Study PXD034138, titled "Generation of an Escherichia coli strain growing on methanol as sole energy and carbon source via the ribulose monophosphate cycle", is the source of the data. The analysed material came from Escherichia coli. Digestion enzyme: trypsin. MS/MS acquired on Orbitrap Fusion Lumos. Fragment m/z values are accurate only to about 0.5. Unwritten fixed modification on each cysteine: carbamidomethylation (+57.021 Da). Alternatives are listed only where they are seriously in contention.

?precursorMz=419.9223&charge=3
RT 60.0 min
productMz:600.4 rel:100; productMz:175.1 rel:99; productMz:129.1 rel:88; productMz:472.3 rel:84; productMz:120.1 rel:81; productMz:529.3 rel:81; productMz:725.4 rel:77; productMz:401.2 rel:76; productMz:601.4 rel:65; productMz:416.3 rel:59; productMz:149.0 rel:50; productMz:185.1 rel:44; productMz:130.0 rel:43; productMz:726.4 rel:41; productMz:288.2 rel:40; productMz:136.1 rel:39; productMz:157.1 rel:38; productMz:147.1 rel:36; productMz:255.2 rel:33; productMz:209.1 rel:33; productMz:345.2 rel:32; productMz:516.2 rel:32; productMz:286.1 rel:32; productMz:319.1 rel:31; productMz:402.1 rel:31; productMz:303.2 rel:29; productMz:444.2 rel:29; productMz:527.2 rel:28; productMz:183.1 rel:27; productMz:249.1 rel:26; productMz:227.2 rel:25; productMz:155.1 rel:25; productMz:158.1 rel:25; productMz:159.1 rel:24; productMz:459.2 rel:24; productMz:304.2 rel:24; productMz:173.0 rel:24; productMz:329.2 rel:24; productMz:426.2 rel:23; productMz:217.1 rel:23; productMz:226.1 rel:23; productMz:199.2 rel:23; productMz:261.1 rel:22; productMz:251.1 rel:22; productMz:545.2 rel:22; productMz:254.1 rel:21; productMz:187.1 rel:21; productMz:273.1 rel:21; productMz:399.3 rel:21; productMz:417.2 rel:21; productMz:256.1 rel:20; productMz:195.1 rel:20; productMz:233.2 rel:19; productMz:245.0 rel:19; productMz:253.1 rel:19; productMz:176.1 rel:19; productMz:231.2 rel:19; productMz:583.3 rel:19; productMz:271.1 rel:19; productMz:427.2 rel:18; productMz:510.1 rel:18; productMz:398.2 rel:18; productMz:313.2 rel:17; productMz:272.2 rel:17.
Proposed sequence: KAEDTLALLRK
Match confidence: 99%
Not ruled out: none
Modified residues: none
Calculated monoisotopic mass: 1256.7452 Da
Matched intensity: 25%
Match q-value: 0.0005
Identified fragments: y5 600.4; y1-H2O 129.1; y4 529.3; y3 416.3; y1 147.1; y2 303.2; b4 444.2; b2-NH3 183.1; b3 329.2; b4-H2O 426.2; b5 545.2; b5++ 273.1; y3 iso1 417.2